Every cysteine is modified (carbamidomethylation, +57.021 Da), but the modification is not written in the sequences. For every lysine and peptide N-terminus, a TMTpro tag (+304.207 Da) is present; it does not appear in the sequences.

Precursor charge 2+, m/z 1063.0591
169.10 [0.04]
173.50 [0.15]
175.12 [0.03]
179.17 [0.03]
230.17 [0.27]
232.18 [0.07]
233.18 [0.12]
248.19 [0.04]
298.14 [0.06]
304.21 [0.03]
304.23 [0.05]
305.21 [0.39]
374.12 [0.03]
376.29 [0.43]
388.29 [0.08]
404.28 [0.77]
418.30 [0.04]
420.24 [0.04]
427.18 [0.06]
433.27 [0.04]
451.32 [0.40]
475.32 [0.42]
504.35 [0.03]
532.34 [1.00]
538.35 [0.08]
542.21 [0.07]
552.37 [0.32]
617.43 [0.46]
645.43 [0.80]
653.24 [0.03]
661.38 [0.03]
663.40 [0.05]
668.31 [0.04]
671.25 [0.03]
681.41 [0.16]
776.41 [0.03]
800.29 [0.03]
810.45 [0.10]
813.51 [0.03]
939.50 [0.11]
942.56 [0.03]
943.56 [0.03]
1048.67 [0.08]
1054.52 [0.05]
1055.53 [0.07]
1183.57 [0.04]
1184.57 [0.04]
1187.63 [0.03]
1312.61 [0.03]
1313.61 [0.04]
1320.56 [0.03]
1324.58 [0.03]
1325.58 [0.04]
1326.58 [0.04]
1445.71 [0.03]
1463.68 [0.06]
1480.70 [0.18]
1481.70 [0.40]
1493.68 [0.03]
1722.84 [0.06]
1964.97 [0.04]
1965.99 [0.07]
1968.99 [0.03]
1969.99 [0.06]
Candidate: VAGIPAEEDEEETK - very high
Chemical formula: C79[13C]14H151N17[15N]4O34
Bonds covered: 12 of 13
Measured neutral mass: 2124.104 Da
Stretches of unproven order: P5-A6
What each peak is: PA internal (169.10), PAE internal (298.14), intact tag (305.21), EED internal (374.12), a1 (376.29), b1 (404.28), PAEE internal (427.18), y1 (451.32), b2 (475.32), a3 (504.35), b3 (532.34), PAEED internal (542.21), y2 (552.37), a4 (617.43), b4 (645.43), y3-18 (663.40), PAEEDE internal (671.25), y3 (681.41), y4 (810.45), b6 (813.51), y5 (939.50), b7 (942.56), b7 isotope (943.56), y6 (1054.52), y7 (1183.57), y7 isotope (1184.57), y8 (1312.61), y8 isotope (1313.61), y10 (1480.70)

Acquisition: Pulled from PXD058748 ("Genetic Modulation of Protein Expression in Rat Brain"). The sample comes from Rattus norvegicus. Experimental condition: material: whole brain. Enzyme used for proteolysis: trypsin. The instrument in this experiment was Orbitrap Fusion; ions were fragmented by HCD.